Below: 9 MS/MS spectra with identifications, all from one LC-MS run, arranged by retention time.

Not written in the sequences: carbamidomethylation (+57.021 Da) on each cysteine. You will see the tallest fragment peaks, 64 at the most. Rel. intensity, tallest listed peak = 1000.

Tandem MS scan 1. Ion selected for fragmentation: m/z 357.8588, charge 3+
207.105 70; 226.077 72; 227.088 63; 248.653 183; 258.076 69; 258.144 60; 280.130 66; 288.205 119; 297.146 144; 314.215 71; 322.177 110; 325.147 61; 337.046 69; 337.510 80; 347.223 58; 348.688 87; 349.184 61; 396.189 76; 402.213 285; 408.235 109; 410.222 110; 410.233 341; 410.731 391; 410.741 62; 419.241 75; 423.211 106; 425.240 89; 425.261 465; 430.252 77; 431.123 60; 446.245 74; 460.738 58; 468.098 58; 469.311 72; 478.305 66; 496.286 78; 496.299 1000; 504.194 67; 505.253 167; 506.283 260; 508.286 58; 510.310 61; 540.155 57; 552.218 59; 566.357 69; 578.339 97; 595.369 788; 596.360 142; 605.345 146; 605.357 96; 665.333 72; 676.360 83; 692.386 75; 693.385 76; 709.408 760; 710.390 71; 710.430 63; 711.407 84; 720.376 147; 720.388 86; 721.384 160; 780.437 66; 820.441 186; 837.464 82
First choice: AYQNVAHIR
Conf.: very high
Also possible: n/a
Mods: none | Intensity explained: 47% | Cleavages seen: 6 of 8 | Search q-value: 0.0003 | Taxon: Candidatus Lokiarchaeum | Measured neutral mass: 1070.555 Da | Order not fixed by the main ion series: A1-Y2, I8-R9
Fragment matches:
207.105 70 <?>; 226.077 72 <?>; 227.088 63 <?>; 248.653 183 <y4 2+>; 258.076 69 <?>; 258.144 60 <?>; 280.130 66 <?>; 288.205 119 <y2>; 297.146 144 <?>; 314.215 71 <?>; 322.177 110 <?>; 325.147 61 <?>; 337.046 69 <?>; 337.510 80 <?>; 347.223 58 <?>; 348.688 87 <?>; 349.184 61 <?>; 396.189 76 <?>; 402.213 285 <?>; 408.235 109 <y3-NH3>; 410.222 110 <?>; 410.233 341 <?>; 410.731 391 <y7-NH3 2+>; 410.741 62 <?>; 419.241 75 <y7 2+>; 423.211 106 <?>; 425.240 89 <?>; 425.261 465 <y3>; 430.252 77 <?>; 431.123 60 <?>; 446.245 74 <?>; 460.738 58 <?>; 468.098 58 <?>; 469.311 72 <?>; 478.305 66 <?>; 496.286 78 <?>; 496.299 1000 <y4>; 504.194 67 <?>; 505.253 167 <?>; 506.283 260 <?>; 508.286 58 <?>; 510.310 61 <?>; 540.155 57 <?>; 552.218 59 <?>; 566.357 69 <?>; 578.339 97 <y5-NH3>; 595.369 788 <y5>; 596.360 142 <?>; 605.345 146 <?>; 605.357 96 <?>; 665.333 72 <?>; 676.360 83 <?>; 692.386 75 <y6-NH3>; 693.385 76 <?>; 709.408 760 <y6>; 710.390 71 <?>; 710.430 63 <?>; 711.407 84 <?>; 720.376 147 <?>; 720.388 86 <?>; 721.384 160 <?>; 780.437 66 <?>; 820.441 186 <y7-NH3>; 837.464 82 <y7>

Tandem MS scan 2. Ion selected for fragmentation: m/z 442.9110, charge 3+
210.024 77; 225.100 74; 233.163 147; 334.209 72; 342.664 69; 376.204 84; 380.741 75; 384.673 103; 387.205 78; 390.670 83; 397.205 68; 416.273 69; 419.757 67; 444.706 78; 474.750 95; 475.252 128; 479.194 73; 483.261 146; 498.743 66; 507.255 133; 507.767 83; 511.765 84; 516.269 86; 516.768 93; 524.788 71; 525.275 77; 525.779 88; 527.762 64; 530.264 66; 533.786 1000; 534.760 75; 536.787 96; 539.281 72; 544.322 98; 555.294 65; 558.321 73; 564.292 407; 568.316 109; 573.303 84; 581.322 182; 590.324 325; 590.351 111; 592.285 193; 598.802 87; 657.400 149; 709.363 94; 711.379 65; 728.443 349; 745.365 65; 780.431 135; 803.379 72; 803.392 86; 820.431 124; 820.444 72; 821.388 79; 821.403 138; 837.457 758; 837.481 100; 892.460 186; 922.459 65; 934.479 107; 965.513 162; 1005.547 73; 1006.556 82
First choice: FLTQGYRQSVK
Conf.: very high
Also possible: n/a
Mods: none | Intensity explained: 41% | Cleavages seen: 5 of 10 | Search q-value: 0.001 | Taxon: Candidatus Lokiarchaeum | Measured neutral mass: 1325.711 Da | Order not fixed by the main ion series: Y6-K11
Fragment matches:
210.024 77 <?>; 225.100 74 <?>; 233.163 147 <a2>; 334.209 72 <a3>; 342.664 69 <?>; 376.204 84 <?>; 380.741 75 <?>; 384.673 103 <?>; 387.205 78 <?>; 390.670 83 <?>; 397.205 68 <?>; 416.273 69 <?>; 419.757 67 <?>; 444.706 78 <?>; 474.750 95 <y8-NH3 2+>; 475.252 128 <?>; 479.194 73 <?>; 483.261 146 <y8 2+>; 498.743 66 <?>; 507.255 133 <?>; 507.767 83 <?>; 511.765 84 <?>; 516.269 86 <?>; 516.768 93 <?>; 524.788 71 <y9-H2O 2+>; 525.275 77 <y9-NH3 2+>; 525.779 88 <y9-NH3 2+ isotope>; 527.762 64 <?>; 530.264 66 <b5-NH3>; 533.786 1000 <y9 2+>; 534.760 75 <?>; 536.787 96 <?>; 539.281 72 <?>; 544.322 98 <?>; 555.294 65 <?>; 558.321 73 <?>; 564.292 407 <?>; 568.316 109 <?>; 573.303 84 <?>; 581.322 182 <y10-H2O 2+>; 590.324 325 <y10 2+>; 590.351 111 <?>; 592.285 193 <?>; 598.802 87 <?>; 657.400 149 <?>; 709.363 94 <?>; 711.379 65 <?>; 728.443 349 <?>; 745.365 65 <?>; 780.431 135 <y6>; 803.379 72 <?>; 803.392 86 <?>; 820.431 124 <y7-NH3>; 820.444 72 <?>; 821.388 79 <?>; 821.403 138 <?>; 837.457 758 <y7>; 837.481 100 <?>; 892.460 186 <?>; 922.459 65 <?>; 934.479 107 <?>; 965.513 162 <y8>; 1005.547 73 <?>; 1006.556 82 <?>

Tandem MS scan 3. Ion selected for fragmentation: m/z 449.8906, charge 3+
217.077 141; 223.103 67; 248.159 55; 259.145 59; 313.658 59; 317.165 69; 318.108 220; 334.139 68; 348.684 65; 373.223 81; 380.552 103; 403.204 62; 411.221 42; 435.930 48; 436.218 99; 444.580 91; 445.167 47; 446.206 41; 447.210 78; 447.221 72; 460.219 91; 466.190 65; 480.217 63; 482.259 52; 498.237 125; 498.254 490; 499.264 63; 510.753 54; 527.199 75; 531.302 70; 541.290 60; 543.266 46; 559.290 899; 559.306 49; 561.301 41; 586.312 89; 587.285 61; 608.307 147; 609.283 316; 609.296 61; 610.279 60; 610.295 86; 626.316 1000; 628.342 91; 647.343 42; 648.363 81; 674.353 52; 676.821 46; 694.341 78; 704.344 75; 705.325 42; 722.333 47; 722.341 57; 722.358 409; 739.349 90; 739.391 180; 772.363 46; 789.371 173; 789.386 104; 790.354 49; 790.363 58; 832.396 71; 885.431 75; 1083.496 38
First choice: KMGELYQSYTK
Conf.: very high
Also possible: n/a
Mods: none | Intensity explained: 59% | Cleavages seen: 8 of 10 | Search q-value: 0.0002 | Taxon: Candidatus Lokiarchaeum | Measured neutral mass: 1346.650 Da | Order not fixed by the main ion series: M2-G3, T10-K11
Fragment matches:
217.077 141 <?>; 223.103 67 <?>; 248.159 55 <y2>; 259.145 59 <?>; 313.658 59 <y5 2+>; 317.165 69 <b3>; 318.108 220 <internal-MGE>; 334.139 68 <?>; 348.684 65 <?>; 373.223 81 <?>; 380.552 103 <?>; 403.204 62 <?>; 411.221 42 <y3>; 435.930 48 <?>; 436.218 99 <?>; 444.580 91 <?>; 445.167 47 <?>; 446.206 41 <b4>; 447.210 78 <?>; 447.221 72 <?>; 460.219 91 <b8-H2O 2+>; 466.190 65 <?>; 480.217 63 <?>; 482.259 52 <?>; 498.237 125 <?>; 498.254 490 <y4>; 499.264 63 <?>; 510.753 54 <?>; 527.199 75 <?>; 531.302 70 <?>; 541.290 60 <b5-H2O>; 543.266 46 <?>; 559.290 899 <b5>; 559.306 49 <?>; 561.301 41 <?>; 586.312 89 <?>; 587.285 61 <?>; 608.307 147 <y5-H2O>; 609.283 316 <y5-NH3>; 609.296 61 <?>; 610.279 60 <y10 2+>; 610.295 86 <?>; 626.316 1000 <y5>; 628.342 91 <?>; 647.343 42 <?>; 648.363 81 <?>; 674.353 52 <?>; 676.821 46 <?>; 694.341 78 <?>; 704.344 75 <b6-H2O>; 705.325 42 <b6-NH3>; 722.333 47 <?>; 722.341 57 <?>; 722.358 409 <b6>; 739.349 90 <?>; 739.391 180 <?>; 772.363 46 <y6-NH3>; 789.371 173 <y6>; 789.386 104 <?>; 790.354 49 <?>; 790.363 58 <?>; 832.396 71 <b7-H2O>; 885.431 75 <y7-NH3>; 1083.496 38 <b9-NH3>

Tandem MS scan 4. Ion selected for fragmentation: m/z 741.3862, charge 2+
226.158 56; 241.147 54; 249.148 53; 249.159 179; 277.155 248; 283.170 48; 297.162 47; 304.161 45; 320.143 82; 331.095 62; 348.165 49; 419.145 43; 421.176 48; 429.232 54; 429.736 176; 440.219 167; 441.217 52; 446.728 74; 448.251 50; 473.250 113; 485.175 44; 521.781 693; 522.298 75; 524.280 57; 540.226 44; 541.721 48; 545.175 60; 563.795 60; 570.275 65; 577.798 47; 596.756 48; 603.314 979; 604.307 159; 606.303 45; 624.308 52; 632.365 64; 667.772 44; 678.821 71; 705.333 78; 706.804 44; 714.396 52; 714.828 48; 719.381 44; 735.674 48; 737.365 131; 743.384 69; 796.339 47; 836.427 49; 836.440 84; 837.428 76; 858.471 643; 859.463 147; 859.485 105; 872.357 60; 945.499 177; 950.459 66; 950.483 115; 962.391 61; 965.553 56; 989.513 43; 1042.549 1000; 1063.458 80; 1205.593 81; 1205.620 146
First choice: LYYPSPELATTAR
Conf.: very high
Also possible: n/a
Mods: none | Intensity explained: 60% | Cleavages seen: 6 of 12 | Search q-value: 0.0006 | Taxon: Candidatus Lokiarchaeum | Measured neutral mass: 1480.758 Da | Order not fixed by the main ion series: L1-Y2, P6-E7, L8-A9, T10-R13
Fragment matches:
226.158 56 <?>; 241.147 54 <?>; 249.148 53 <?>; 249.159 179 <a2>; 277.155 248 <b2>; 283.170 48 <?>; 297.162 47 <?>; 304.161 45 <?>; 320.143 82 <?>; 331.095 62 <?>; 348.165 49 <?>; 419.145 43 <?>; 421.176 48 <?>; 429.232 54 <?>; 429.736 176 <y8 2+>; 440.219 167 <b3>; 441.217 52 <?>; 446.728 74 <?>; 448.251 50 <y4>; 473.250 113 <y9 2+>; 485.175 44 <?>; 521.781 693 <y10 2+>; 522.298 75 <?>; 524.280 57 <?>; 540.226 44 <?>; 541.721 48 <?>; 545.175 60 <?>; 563.795 60 <?>; 570.275 65 <?>; 577.798 47 <?>; 596.756 48 <?>; 603.314 979 <y11 2+>; 604.307 159 <?>; 606.303 45 <b5-H2O>; 624.308 52 <b5>; 632.365 64 <y6>; 667.772 44 <?>; 678.821 71 <?>; 705.333 78 <?>; 706.804 44 <?>; 714.396 52 <?>; 714.828 48 <?>; 719.381 44 <?>; 735.674 48 <?>; 737.365 131 <?>; 743.384 69 <?>; 796.339 47 <?>; 836.427 49 <?>; 836.440 84 <?>; 837.428 76 <?>; 858.471 643 <y8>; 859.463 147 <?>; 859.485 105 <?>; 872.357 60 <?>; 945.499 177 <y9>; 950.459 66 <?>; 950.483 115 <?>; 962.391 61 <?>; 965.553 56 <?>; 989.513 43 <?>; 1042.549 1000 <y10>; 1063.458 80 <?>; 1205.593 81 <?>; 1205.620 146 <y11>

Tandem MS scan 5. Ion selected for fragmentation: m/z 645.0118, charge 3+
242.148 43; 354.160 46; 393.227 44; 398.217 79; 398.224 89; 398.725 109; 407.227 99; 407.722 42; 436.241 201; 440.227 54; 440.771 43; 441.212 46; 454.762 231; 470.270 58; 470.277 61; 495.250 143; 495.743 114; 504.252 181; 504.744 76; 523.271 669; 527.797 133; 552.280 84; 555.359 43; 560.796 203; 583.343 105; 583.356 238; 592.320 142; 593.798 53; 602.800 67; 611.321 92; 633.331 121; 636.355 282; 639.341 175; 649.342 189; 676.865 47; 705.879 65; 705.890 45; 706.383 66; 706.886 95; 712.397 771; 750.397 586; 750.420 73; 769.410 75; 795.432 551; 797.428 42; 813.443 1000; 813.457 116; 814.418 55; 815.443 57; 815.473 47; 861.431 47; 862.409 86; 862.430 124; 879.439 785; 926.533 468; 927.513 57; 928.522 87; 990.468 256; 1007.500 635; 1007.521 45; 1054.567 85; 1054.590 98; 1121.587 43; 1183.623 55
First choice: RLAELETLQENISSTTK
Conf.: very high
Also possible: n/a
Mods: none | Intensity explained: 83% | Cleavages seen: 10 of 16 | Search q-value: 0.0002 | Taxon: Candidatus Lokiarchaeum | Measured neutral mass: 1932.014 Da | Order not fixed by the main ion series: R1-E4, S14-K17
Fragment matches:
242.148 43 <internal-LQ>; 354.160 46 <?>; 393.227 44 <?>; 398.217 79 <?>; 398.224 89 <b7-H2O 2+>; 398.725 109 <?>; 407.227 99 <b7 2+>; 407.722 42 <?>; 436.241 201 <y4>; 440.227 54 <y8 2+>; 440.771 43 <?>; 441.212 46 <?>; 454.762 231 <b8-H2O 2+>; 470.270 58 <b4>; 470.277 61 <?>; 495.250 143 <y9-H2O 2+>; 495.743 114 <y9-NH3 2+>; 504.252 181 <y9 2+>; 504.744 76 <?>; 523.271 669 <y5>; 527.797 133 <b9 2+>; 552.280 84 <y10-NH3 2+>; 555.359 43 <a5>; 560.796 203 <y10 2+>; 583.343 105 <?>; 583.356 238 <b5>; 592.320 142 <b10 2+>; 593.798 53 <?>; 602.800 67 <y11-NH3 2+>; 611.321 92 <y11 2+>; 633.331 121 <?>; 636.355 282 <y6>; 639.341 175 <parent-NH3 3+>; 649.342 189 <b11 2+>; 676.865 47 <?>; 705.879 65 <b12 2+>; 705.890 45 <?>; 706.383 66 <b12 2+ isotope>; 706.886 95 <b12 2+ 2nd isotope>; 712.397 771 <b6>; 750.397 586 <y7>; 750.420 73 <?>; 769.410 75 <?>; 795.432 551 <b7-H2O>; 797.428 42 <?>; 813.443 1000 <b7>; 813.457 116 <?>; 814.418 55 <?>; 815.443 57 <?>; 815.473 47 <?>; 861.431 47 <y8-H2O>; 862.409 86 <y8-NH3>; 862.430 124 <?>; 879.439 785 <y8>; 926.533 468 <b8>; 927.513 57 <?>; 928.522 87 <?>; 990.468 256 <y9-NH3>; 1007.500 635 <y9>; 1007.521 45 <?>; 1054.567 85 <?>; 1054.590 98 <b9>; 1121.587 43 <?>; 1183.623 55 <b10>

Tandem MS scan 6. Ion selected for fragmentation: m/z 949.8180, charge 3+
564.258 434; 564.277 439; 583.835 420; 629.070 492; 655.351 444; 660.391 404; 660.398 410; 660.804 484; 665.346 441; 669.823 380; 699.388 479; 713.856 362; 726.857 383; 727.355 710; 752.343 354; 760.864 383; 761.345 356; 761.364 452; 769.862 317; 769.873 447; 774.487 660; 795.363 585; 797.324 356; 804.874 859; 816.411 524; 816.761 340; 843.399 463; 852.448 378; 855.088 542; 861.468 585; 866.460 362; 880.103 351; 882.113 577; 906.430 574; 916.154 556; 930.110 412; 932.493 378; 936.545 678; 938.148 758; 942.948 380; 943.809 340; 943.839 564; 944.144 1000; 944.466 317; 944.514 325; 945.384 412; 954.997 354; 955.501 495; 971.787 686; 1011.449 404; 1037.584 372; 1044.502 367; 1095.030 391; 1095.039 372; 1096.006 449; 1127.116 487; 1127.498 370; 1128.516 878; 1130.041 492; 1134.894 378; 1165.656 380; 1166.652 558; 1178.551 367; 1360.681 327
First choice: QAILHCSESTPNISSGQTYIAISTIR
Conf.: high
Also possible: n/a
Mods: only the fixed ones | Intensity explained: 30% | Cleavages seen: 8 of 25 | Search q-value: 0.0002 | Taxon: Candidatus Lokiarchaeum | Measured neutral mass: 2846.432 Da | Order not fixed by the main ion series: Q1-E8, S9-T10, P11-S14, S15-G16, Y19-I20, I22-R26
Fragment matches:
564.258 434 <b10 2+>; 564.277 439 <?>; 583.835 420 <?>; 629.070 492 <?>; 655.351 444 <y12 2+>; 660.391 404 <?>; 660.398 410 <y6>; 660.804 484 <b12-H2O 2+>; 665.346 441 <?>; 669.823 380 <?>; 699.388 479 <?>; 713.856 362 <?>; 726.857 383 <?>; 727.355 710 <?>; 752.343 354 <?>; 760.864 383 <b14-H2O 2+>; 761.345 356 <b14-NH3 2+>; 761.364 452 <b14-H2O 2+ isotope>; 769.862 317 <b14 2+>; 769.873 447 <?>; 774.487 660 <?>; 795.363 585 <?>; 797.324 356 <?>; 804.874 859 <b15-NH3 2+>; 816.411 524 <?>; 816.761 340 <?>; 843.399 463 <?>; 852.448 378 <y16-NH3 2+>; 855.088 542 <?>; 861.468 585 <?>; 866.460 362 <?>; 880.103 351 <?>; 882.113 577 <?>; 906.430 574 <?>; 916.154 556 <?>; 930.110 412 <?>; 932.493 378 <?>; 936.545 678 <y8>; 938.148 758 <?>; 942.948 380 <?>; 943.809 340 <parent-H2O 3+>; 943.839 564 <?>; 944.144 1000 <parent-NH3 3+>; 944.466 317 <?>; 944.514 325 <?>; 945.384 412 <?>; 954.997 354 <y18 2+>; 955.501 495 <y18 2+ isotope>; 971.787 686 <?>; 1011.449 404 <?>; 1037.584 372 <y9>; 1044.502 367 <?>; 1095.030 391 <?>; 1095.039 372 <?>; 1096.006 449 <?>; 1127.116 487 <?>; 1127.498 370 <b10>; 1128.516 878 <?>; 1130.041 492 <b21 2+>; 1134.894 378 <?>; 1165.656 380 <y10>; 1166.652 558 <?>; 1178.551 367 <?>; 1360.681 327 <?>

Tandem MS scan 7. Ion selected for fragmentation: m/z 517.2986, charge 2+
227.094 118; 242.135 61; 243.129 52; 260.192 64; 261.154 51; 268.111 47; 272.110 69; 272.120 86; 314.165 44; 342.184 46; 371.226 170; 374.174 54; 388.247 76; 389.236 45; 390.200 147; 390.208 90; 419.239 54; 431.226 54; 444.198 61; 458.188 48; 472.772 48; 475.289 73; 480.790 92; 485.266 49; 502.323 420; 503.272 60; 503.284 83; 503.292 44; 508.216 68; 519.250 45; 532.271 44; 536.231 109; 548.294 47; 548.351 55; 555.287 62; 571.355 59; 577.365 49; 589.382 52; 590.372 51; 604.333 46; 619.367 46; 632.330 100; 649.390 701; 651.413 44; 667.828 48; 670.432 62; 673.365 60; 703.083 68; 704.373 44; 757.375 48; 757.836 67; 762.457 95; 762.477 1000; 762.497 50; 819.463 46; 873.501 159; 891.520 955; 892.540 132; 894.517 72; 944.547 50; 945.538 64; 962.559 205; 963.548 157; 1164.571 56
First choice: AAELFLELK
Conf.: very high
Also possible: n/a
Mods: none | Intensity explained: 58% | Cleavages seen: 7 of 8 | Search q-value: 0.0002 | Taxon: Candidatus Lokiarchaeum | Measured neutral mass: 1032.583 Da | Order not fixed by the main ion series: L8-K9
Fragment matches:
227.094 118 <?>; 242.135 61 <?>; 243.129 52 <?>; 260.192 64 <y2>; 261.154 51 <?>; 268.111 47 <?>; 272.110 69 <?>; 272.120 86 <b3>; 314.165 44 <?>; 342.184 46 <?>; 371.226 170 <y3-H2O>; 374.174 54 <?>; 388.247 76 <?>; 389.236 45 <y3>; 390.200 147 <internal-ELF>; 390.208 90 <?>; 419.239 54 <?>; 431.226 54 <?>; 444.198 61 <?>; 458.188 48 <?>; 472.772 48 <y8-H2O 2+>; 475.289 73 <?>; 480.790 92 <?>; 485.266 49 <?>; 502.323 420 <y4>; 503.272 60 <?>; 503.284 83 <internal-ELFL>; 503.292 44 <?>; 508.216 68 <?>; 519.250 45 <?>; 532.271 44 <b5>; 536.231 109 <?>; 548.294 47 <?>; 548.351 55 <?>; 555.287 62 <?>; 571.355 59 <?>; 577.365 49 <?>; 589.382 52 <?>; 590.372 51 <?>; 604.333 46 <?>; 619.367 46 <?>; 632.330 100 <?>; 649.390 701 <y5>; 651.413 44 <?>; 667.828 48 <?>; 670.432 62 <?>; 673.365 60 <?>; 703.083 68 <?>; 704.373 44 <?>; 757.375 48 <?>; 757.836 67 <?>; 762.457 95 <?>; 762.477 1000 <y6>; 762.497 50 <?>; 819.463 46 <?>; 873.501 159 <y7-H2O>; 891.520 955 <y7>; 892.540 132 <?>; 894.517 72 <?>; 944.547 50 <y8-H2O>; 945.538 64 <y8-NH3>; 962.559 205 <y8>; 963.548 157 <?>; 1164.571 56 <?>

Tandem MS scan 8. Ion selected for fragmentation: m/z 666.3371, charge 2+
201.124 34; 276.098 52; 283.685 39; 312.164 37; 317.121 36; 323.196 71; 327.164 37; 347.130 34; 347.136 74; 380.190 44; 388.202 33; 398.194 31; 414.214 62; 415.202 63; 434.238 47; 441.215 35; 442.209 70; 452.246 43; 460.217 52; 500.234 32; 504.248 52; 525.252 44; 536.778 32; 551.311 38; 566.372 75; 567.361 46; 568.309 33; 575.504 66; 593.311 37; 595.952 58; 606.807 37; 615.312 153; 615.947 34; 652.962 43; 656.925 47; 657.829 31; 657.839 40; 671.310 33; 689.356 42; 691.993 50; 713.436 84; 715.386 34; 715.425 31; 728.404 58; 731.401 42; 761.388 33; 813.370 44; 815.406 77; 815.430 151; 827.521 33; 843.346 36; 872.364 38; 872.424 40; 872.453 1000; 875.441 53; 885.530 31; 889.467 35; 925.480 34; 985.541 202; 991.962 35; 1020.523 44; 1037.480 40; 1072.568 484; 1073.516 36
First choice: AGMSLGSIYSAFK
Conf.: very high
Also possible: n/a
Mods: none | Intensity explained: 53% | Cleavages seen: 7 of 12 | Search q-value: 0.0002 | Taxon: Candidatus Lokiarchaeum | Measured neutral mass: 1330.660 Da | Order not fixed by the main ion series: A1-M3, S10-K13
Fragment matches:
201.124 34 <internal-SL>; 276.098 52 <?>; 283.685 39 <?>; 312.164 37 <?>; 317.121 36 <?>; 323.196 71 <?>; 327.164 37 <?>; 347.130 34 <?>; 347.136 74 <b4>; 380.190 44 <?>; 388.202 33 <?>; 398.194 31 <?>; 414.214 62 <?>; 415.202 63 <?>; 434.238 47 <y4-H2O>; 441.215 35 <?>; 442.209 70 <b5-H2O>; 452.246 43 <y4>; 460.217 52 <b5>; 500.234 32 <?>; 504.248 52 <?>; 525.252 44 <?>; 536.778 32 <y10 2+>; 551.311 38 <?>; 566.372 75 <?>; 567.361 46 <?>; 568.309 33 <?>; 575.504 66 <?>; 593.311 37 <y11-H2O 2+>; 595.952 58 <?>; 606.807 37 <?>; 615.312 153 <y5>; 615.947 34 <?>; 652.962 43 <?>; 656.925 47 <?>; 657.829 31 <parent-NH3 2+>; 657.839 40 <?>; 671.310 33 <?>; 689.356 42 <?>; 691.993 50 <?>; 713.436 84 <?>; 715.386 34 <?>; 715.425 31 <?>; 728.404 58 <y6>; 731.401 42 <?>; 761.388 33 <?>; 813.370 44 <?>; 815.406 77 <?>; 815.430 151 <y7>; 827.521 33 <?>; 843.346 36 <?>; 872.364 38 <?>; 872.424 40 <?>; 872.453 1000 <y8>; 875.441 53 <?>; 885.530 31 <?>; 889.467 35 <?>; 925.480 34 <?>; 985.541 202 <y9>; 991.962 35 <?>; 1020.523 44 <?>; 1037.480 40 <?>; 1072.568 484 <y10>; 1073.516 36 <?>

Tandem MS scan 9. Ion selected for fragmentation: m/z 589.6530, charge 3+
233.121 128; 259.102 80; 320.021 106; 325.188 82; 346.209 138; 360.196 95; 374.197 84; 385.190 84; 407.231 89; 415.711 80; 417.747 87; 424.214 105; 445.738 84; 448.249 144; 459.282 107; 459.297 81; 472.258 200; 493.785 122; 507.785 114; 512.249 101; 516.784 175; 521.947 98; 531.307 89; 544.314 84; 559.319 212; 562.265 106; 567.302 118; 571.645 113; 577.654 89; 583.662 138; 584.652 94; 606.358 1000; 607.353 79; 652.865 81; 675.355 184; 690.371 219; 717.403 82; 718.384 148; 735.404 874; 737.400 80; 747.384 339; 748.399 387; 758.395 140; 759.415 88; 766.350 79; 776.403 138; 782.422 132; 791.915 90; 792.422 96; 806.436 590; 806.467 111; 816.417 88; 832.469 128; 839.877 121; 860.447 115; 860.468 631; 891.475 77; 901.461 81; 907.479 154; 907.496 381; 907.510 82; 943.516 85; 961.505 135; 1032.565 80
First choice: GKPYIMGLTAEFLAQK
Conf.: very high
Also possible: n/a
Mods: none | Intensity explained: 58% | Cleavages seen: 9 of 15 | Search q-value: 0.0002 | Taxon: Candidatus Lokiarchaeum | Measured neutral mass: 1765.937 Da | Order not fixed by the main ion series: G1-I5, A14-K16
Fragment matches:
233.121 128 <?>; 259.102 80 <?>; 320.021 106 <?>; 325.188 82 <?>; 346.209 138 <y3>; 360.196 95 <?>; 374.197 84 <b7 2+>; 385.190 84 <?>; 407.231 89 <?>; 415.711 80 <?>; 417.747 87 <?>; 424.214 105 <?>; 445.738 84 <y8-NH3 2+>; 448.249 144 <?>; 459.282 107 <?>; 459.297 81 <y4>; 472.258 200 <b9-H2O 2+>; 493.785 122 <?>; 507.785 114 <b10-H2O 2+>; 512.249 101 <?>; 516.784 175 <b10 2+>; 521.947 98 <?>; 531.307 89 <?>; 544.314 84 <?>; 559.319 212 <b5>; 562.265 106 <?>; 567.302 118 <?>; 571.645 113 <?>; 577.654 89 <?>; 583.662 138 <parent-H2O 3+>; 584.652 94 <?>; 606.358 1000 <y5>; 607.353 79 <?>; 652.865 81 <?>; 675.355 184 <internal-PYIMGL>; 690.371 219 <b6>; 717.403 82 <y6-H2O>; 718.384 148 <y6-NH3>; 735.404 874 <y6>; 737.400 80 <?>; 747.384 339 <b7>; 748.399 387 <?>; 758.395 140 <?>; 759.415 88 <?>; 766.350 79 <?>; 776.403 138 <?>; 782.422 132 <y14-H2O 2+>; 791.915 90 <?>; 792.422 96 <?>; 806.436 590 <y7>; 806.467 111 <?>; 816.417 88 <?>; 832.469 128 <?>; 839.877 121 <?>; 860.447 115 <?>; 860.468 631 <b8>; 891.475 77 <?>; 901.461 81 <?>; 907.479 154 <?>; 907.496 381 <y8>; 907.510 82 <?>; 943.516 85 <b9-H2O>; 961.505 135 <b9>; 1032.565 80 <b10>

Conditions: Species of origin: Candidatus Lokiarchaeum ossiferum. Recorded for this sample: material: formaldehyde-crosslinked cell lysate; treatment: anti-Lokiactin antibody pull-down; extract: immunoprecipitation, on-bead digest. Protease: trypsin. MS instrument: timsTOF HT.